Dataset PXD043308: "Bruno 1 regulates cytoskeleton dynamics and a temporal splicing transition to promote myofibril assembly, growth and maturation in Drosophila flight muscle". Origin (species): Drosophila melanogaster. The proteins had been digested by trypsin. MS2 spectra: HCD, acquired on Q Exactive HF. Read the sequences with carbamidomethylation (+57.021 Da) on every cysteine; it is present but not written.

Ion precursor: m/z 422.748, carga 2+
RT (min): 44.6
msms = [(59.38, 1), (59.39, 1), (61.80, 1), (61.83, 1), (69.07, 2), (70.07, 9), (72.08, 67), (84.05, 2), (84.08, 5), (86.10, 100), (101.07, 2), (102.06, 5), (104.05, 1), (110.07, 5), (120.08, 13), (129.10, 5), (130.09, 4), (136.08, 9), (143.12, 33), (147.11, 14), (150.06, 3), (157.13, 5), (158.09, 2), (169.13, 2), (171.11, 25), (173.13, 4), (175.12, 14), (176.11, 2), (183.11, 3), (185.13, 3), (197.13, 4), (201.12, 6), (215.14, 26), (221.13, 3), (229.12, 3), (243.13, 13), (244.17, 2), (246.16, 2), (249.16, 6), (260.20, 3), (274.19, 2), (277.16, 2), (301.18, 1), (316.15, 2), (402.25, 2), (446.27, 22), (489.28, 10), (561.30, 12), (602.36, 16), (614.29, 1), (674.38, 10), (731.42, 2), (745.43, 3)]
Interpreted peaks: imm(V) at 72.08, imm(L/I) at 86.10, a2 at 143.12, AL-CO internal at 157.13, y1-NH3 at 158.09, b2 at 171.11, SL-CO internal at 173.13, y1 at 175.12, SL-H2O internal at 183.11, AL internal at 185.13, SL internal at 201.12, LD internal at 229.12, y2 at 246.16, LDS internal at 316.15, y4 at 446.27, y5 at 561.30, y6 at 674.38, y7 at 745.43
Ranking:
1. VALDSLAR [99%]
PTMs: none | Chemical formula: C36H65N11O12 | Monoisotopic mass: 843.4814 Da | Share of listed intensity explained: 63% | Cleavages seen: 6 of 7 | Order taken from the database: S5-L6